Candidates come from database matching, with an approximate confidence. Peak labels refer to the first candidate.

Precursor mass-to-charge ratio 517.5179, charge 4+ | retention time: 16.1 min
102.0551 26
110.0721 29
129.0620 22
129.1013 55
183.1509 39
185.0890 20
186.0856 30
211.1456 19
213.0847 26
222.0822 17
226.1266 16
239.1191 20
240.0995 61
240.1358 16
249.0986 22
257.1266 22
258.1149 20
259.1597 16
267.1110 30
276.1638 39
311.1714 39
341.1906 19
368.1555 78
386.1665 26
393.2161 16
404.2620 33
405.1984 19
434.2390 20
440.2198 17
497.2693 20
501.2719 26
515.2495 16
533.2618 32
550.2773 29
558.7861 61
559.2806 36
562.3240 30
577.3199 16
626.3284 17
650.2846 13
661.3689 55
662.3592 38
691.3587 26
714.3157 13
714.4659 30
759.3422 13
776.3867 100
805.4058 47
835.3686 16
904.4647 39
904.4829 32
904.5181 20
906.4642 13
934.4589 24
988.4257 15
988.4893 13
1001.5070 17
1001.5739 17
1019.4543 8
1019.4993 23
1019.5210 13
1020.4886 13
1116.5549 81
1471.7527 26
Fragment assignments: a1 = 102.0551, y1-18 = 129.1013, b2-18 = 240.0995, internal-AGQ = 257.1266, b3-18 = 368.1555, b3 = 386.1665, y3 = 404.2620, y9-17^2 = 550.2773, y9^2 = 558.7861, y5 = 661.3689, y6 = 776.3867, y7 = 904.4829, b9-17 = 934.4589, y8-18 = 1001.5070, y8 = 1019.5210, y9 = 1116.5549, y13 = 1471.7527
First choice: EQQPLAGQVPDKDQETRK 0.90
Elemental formula: C86H143N27O32 | Precursor error: +1.6 ppm | Explained intensity: 41% | Cleavages seen: 8 of 17 | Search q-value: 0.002 | Residues whose order the peaks leave open: E1-Q3, P4-L5, A6-V9, Q14-E15, T16-K18

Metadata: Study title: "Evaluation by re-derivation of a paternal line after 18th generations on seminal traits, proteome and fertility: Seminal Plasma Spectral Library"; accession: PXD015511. Source organism: Oryctolagus cuniculus. Sample conditions: strain: paternal line R; material: seminal plasma; extract: 1D SDS-PAGE gel slices, in-gel trypsin digest. The protease used was trypsin. MS/MS acquired on TripleTOF 5600.